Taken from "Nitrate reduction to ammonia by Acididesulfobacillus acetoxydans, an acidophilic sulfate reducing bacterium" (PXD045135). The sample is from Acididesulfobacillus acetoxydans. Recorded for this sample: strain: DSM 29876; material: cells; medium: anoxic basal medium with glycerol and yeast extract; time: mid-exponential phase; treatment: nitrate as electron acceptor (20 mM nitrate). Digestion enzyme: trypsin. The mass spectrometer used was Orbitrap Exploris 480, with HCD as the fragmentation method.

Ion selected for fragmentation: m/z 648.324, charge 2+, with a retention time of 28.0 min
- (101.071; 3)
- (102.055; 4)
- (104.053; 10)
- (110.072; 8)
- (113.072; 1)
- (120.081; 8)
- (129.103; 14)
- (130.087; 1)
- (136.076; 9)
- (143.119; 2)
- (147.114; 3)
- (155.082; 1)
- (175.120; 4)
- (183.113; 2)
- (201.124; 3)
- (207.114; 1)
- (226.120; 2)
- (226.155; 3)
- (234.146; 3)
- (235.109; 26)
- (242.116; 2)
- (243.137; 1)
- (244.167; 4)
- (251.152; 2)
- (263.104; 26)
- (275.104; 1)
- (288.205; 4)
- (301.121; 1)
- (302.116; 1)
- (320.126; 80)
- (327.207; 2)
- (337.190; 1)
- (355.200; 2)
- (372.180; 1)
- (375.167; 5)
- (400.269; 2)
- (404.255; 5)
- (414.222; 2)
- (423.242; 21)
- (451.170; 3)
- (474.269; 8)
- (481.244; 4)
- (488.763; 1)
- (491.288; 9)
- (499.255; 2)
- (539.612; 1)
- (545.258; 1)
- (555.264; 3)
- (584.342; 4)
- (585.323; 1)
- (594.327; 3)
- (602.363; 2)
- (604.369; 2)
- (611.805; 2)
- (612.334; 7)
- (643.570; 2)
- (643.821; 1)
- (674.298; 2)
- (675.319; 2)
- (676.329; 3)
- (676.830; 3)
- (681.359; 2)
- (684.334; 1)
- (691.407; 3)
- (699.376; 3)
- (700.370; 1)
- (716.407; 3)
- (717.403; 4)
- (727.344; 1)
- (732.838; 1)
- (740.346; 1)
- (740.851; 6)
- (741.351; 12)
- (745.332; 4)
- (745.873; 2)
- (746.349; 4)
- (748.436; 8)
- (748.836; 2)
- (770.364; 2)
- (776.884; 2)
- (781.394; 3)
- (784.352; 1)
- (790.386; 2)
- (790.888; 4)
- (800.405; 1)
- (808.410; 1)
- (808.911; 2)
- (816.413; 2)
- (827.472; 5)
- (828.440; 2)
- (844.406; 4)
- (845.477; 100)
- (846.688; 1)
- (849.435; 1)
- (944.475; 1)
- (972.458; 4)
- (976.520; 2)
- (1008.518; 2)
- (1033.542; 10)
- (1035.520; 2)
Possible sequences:
- DFGMPGSISGISK, 99%
Molecular formula: C56H90N14O19S | Explained intensity: 62% | Bonds covered: 9 of 12 | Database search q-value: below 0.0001 | Organism: Acididesulfobacillus acetoxydans
Labelled peaks: y9 = 845.477, b3 = 320.126, a2 = 235.109, b2 = 263.104, y9 2+ = 423.242, y1-H2O = 129.103, y11 = 1033.542, immonium M = 104.053, y5 = 491.288, immonium F = 120.081, y4 = 404.255, y9-H2O = 827.472, y2 = 234.146, int. SI = 201.124, y7 = 691.407, y1 = 147.114, b4 = 451.170, int. PGSISG = 499.255, y6 = 604.369, int. SI-H2O = 183.113, int. PGSI = 355.200, y10 = 976.520, int. PGS = 242.116, b3-H2O = 302.116, y1-NH3 = 130.087, int. PG = 155.082, y10 2+ = 488.763
Looks chimeric with: RAGEMEAVQHLEEVYENKGEIR [z=4] - y1 = 175.120, y2 = 288.205, y4 = 474.269, y5 = 602.363, b6 = 674.298, y6 = 716.407, b7 = 745.332, b8 = 844.406, b9 = 972.458, y8 = 1008.518